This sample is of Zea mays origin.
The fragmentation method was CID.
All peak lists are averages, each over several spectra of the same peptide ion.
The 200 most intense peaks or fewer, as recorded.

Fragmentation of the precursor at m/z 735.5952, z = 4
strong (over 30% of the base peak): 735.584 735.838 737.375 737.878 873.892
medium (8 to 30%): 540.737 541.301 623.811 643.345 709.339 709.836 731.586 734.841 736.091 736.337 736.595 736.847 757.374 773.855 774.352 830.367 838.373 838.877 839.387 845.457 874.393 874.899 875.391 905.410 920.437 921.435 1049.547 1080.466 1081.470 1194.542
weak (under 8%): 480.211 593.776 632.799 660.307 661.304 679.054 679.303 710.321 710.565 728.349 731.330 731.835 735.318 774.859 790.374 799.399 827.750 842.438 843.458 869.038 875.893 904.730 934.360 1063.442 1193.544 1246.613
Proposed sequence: NLHDALSGHTSANVEEAIC(cam)YSEHSAVK
Assignment confidence: fairly confident
Modifications: carbamidomethylation on C19 | Formula: C123H191N37O45S | Calculated mass: 2938.3515 Da | Explained intensity: 60% | Order not shown by the fragments: N1-L2, H3-D4, A5-V14, S21-E22, H23-K27
Assigned peaks: 735.838 is prec^4 M+1, 735.584 is prec^4, 873.892 is b17^2, 736.091 is prec^4 M+2, 736.337 is prec^4 M+3, 838.373 is b16^2, 774.352 is b15^2 M+1, 874.393 is b17^2 M+1, 1080.466 is y9, 1081.470 is y9 M+1, 838.877 is b16^2 M+1, 709.836 is b14^2 M+1, 757.374 is y7, 874.899 is b17^2 M+2, 921.435 is b18-18^2, 773.855 is b15^2, 920.437 is y8, 839.387 is b16^2 M+2, 709.339 is b14^2, 875.391 is b17^2 M+3, 731.586 is prec-17^4 M+1, 540.737 is y9^2, 541.301 is y5, 1194.542 is y10 M+1, 774.859 is b15^2 M+2, 731.330 is prec-17^4, 1063.442 is y9-17, 790.374 is b8-18, 1193.544 is y10, 593.776 is b12-18^2, 731.835 is prec-17^4 M+2, 632.799 is y11^2, 480.211 is b4, 904.730 is y25^3